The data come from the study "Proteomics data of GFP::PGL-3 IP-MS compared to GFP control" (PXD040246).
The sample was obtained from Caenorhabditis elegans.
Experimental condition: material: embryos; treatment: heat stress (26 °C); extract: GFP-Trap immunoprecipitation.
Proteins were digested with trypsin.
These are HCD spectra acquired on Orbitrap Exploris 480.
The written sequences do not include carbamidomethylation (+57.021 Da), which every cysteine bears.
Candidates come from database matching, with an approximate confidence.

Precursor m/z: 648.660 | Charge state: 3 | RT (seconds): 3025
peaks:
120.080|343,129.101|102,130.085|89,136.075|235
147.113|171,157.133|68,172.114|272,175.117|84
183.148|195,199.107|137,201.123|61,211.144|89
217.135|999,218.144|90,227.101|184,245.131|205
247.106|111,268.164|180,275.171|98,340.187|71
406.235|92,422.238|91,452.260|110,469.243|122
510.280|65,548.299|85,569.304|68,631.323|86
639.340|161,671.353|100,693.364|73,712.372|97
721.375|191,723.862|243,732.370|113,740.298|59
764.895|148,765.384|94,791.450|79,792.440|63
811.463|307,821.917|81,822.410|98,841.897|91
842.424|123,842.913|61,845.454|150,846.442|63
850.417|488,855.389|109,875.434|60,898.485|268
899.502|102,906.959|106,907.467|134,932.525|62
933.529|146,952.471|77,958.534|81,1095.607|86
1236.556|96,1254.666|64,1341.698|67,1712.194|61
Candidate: MLGNSTSGTHLIYFFGAK
Reliability: confident
Modifications: none
Explained intensity: 50%
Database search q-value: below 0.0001
Source protein: Uncharacterized protein (CELE_Y39B6A.10, Q9NET7)
Peak identities: F immonium at 120.080, y1-18 at 129.101, y1-17 at 130.085, Y immonium at 136.075, y1 at 147.113, y2-17 at 201.123, a2 at 217.135, b2 at 245.131, y3 at 275.171, y4 at 422.238, y9^2+ at 548.299, y5 at 569.304, y13-18^2+ at 712.372, y13^2+ at 721.375, y6 at 732.370, y14^2+ at 764.895, y15^2+ at 821.917, y16-17^2+ at 841.897, y7 at 845.454, y16^2+ at 850.417, b16-17^2+ at 855.389, y17^2+ at 906.959, y17^2+ iso1 at 907.467, y8 at 958.534, y9 at 1095.607